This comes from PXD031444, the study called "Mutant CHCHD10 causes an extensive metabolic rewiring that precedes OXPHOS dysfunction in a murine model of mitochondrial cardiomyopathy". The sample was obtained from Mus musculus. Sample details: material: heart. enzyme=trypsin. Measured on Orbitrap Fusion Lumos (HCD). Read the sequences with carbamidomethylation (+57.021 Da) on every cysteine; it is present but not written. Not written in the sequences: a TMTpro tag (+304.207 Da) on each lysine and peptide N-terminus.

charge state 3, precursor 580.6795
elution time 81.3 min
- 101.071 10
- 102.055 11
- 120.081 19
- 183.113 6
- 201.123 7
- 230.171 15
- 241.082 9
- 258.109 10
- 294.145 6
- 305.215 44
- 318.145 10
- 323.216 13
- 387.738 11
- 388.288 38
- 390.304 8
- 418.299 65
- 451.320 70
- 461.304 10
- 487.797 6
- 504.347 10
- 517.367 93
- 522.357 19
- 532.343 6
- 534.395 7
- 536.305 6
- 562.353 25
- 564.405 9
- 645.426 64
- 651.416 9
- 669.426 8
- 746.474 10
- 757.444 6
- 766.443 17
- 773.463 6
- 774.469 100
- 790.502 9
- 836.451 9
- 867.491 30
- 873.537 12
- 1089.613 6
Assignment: LVQEVTD[Dehydrated]FAK
Estimated confidence: highly likely, 90%
Alternative assignments: none in contention
Modifications: dehydration on D7; Molecular formula: C68[13C]14H132N14[15N]4O22; Monoisotopic mass: 1739.0115 Da; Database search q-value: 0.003; Source protein: Albumin (Alb, P07724); Location: 66-75; Taxon: Mus musculus; Order taken from the database: none
Peak assignments:
m/z 101.071: immonium Q
m/z 102.055: immonium E
m/z 120.081: immonium F
m/z 183.113: internal VT-18
m/z 201.123: internal VT
m/z 258.109: internal QE
m/z 305.215: intact tag
m/z 390.304: a1
m/z 418.299: b1
m/z 451.320: y1
m/z 504.347: y2-18
m/z 517.367: b2
m/z 522.357: y2
m/z 645.426: b3
m/z 651.416: y3-18
m/z 669.426: y3
m/z 746.474: a4
m/z 757.444: b4-17
m/z 766.443: y4
m/z 774.469: b4
m/z 867.491: y5
m/z 873.537: b5